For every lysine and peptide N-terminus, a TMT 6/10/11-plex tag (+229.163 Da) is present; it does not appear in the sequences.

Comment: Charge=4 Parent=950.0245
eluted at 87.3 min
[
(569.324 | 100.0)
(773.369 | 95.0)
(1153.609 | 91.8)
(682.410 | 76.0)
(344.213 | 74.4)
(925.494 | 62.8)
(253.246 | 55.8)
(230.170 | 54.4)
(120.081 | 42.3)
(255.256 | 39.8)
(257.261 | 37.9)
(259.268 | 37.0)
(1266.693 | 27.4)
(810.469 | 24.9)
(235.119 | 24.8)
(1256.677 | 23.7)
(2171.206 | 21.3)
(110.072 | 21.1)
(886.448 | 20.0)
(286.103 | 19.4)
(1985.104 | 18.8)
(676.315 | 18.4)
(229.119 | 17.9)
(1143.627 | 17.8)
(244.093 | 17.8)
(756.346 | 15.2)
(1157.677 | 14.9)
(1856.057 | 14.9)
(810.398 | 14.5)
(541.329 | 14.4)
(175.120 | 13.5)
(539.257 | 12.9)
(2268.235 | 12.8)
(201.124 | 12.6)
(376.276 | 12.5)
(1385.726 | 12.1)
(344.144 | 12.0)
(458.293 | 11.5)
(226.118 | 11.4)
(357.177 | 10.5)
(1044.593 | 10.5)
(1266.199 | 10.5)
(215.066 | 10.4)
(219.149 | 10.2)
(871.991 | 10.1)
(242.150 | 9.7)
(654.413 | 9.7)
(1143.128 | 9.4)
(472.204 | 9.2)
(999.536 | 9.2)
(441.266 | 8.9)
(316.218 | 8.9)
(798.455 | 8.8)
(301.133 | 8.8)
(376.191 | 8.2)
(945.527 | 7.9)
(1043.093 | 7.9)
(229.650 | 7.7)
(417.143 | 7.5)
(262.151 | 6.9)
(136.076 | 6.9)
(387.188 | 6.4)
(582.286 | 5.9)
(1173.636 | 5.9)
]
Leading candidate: NPQLQDLDIFVNSVEIKEGSLLLPHYNSR
Conf.: 50%
Other possibilities: NPQLQDLDIFVNSVEIKEGSILLPHYNSR (confidence 50%)
Fragment ions for the leading candidate: 175.120: y1 +R | 262.151: y2 +S | 376.191: y3 +N | 539.257: y4 +Y | 676.315: y5 +H | 773.369: y6 +P | 387.188: y6^2 | 886.448: y7 +L | 999.536: y8 +L | 1256.677: y11 +GSL | 1385.726: y12 +E | 871.991: y13^2 +K | 1856.057: y14 +I | 1985.104: y15 +E | 2171.206: y17 +SV | 1143.128: y18^2 +N | 1266.199: y20^2 +FV | 344.213: b1 +N | 441.266: b2 +P | 569.324: b3 +Q | 682.410: b4 +L | 810.469: b5 +Q | 925.494: b6 +D | 1153.609: b8 +LD | 1266.693: b9 +I | 756.346: y6-NH3 | 2268.235: y18-NH3 | 316.218: a1 | 541.329: a3 | 654.413: a4 | 945.527: precursor-H2O^4 | 201.124: int SL | 226.118: int PQ | 229.119: int DL | 235.119: int PH | 242.150: int QL | 244.093: int QD | 344.144: int DLD | 357.177: int LQD | 472.204: int QDLD | 582.286: int PQLQD | 110.072: imm. H | 120.081: imm. F | 136.076: imm. Y | 230.170: cleaved tag | 1143.627: y18^2 iso1

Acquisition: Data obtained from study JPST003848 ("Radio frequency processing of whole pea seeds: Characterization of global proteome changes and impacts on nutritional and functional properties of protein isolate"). The specimen is from Lathyrus oleraceus subsp. oleraceus. Recorded for this sample: material: seed protein isolate. The enzyme used for digestion was trypsin. Spectrometer: Q Exactive.